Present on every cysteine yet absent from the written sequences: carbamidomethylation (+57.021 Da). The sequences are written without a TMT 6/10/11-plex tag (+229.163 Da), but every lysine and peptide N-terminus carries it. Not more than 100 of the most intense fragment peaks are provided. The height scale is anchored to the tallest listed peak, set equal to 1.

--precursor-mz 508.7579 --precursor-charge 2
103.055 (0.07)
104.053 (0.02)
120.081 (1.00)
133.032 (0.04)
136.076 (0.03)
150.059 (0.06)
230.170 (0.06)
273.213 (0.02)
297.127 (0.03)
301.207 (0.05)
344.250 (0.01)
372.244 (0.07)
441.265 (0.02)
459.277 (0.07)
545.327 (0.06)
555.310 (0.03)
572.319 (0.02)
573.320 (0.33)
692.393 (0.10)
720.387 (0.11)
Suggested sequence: AASNFFM, confident, 99%
PTMs: only the fixed ones
Elemental formula: C44[13C]4H70N9[15N]O12S
Calculated mass: 1015.5000 Da
Error: +1.2 ppm
Explained intensity: 93%
Cleavages seen: 6 of 6
Source protein: Serotransferrin (TF, A0ABI7XZV6)
Position in protein: 168-174
Protein's organism: Felis catus
Specificity: one end was not made by the enzyme
Explained peaks:
104.053 → Imm-M
120.081 → Imm-F
150.059 → y1
230.170 → intact tag
273.213 → a1
297.127 → y2
301.207 → b1
344.250 → a2
372.244 → b2
441.265 → b3-H2O
459.277 → b3
545.327 → a4
555.310 → b4-H2O
573.320 → b4
692.393 → a5
720.387 → b5

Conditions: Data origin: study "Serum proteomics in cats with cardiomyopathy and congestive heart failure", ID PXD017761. The sample derives from Felis catus. Sample conditions: material: serum. The proteins had been digested by trypsin. The spectra were recorded on Q Exactive.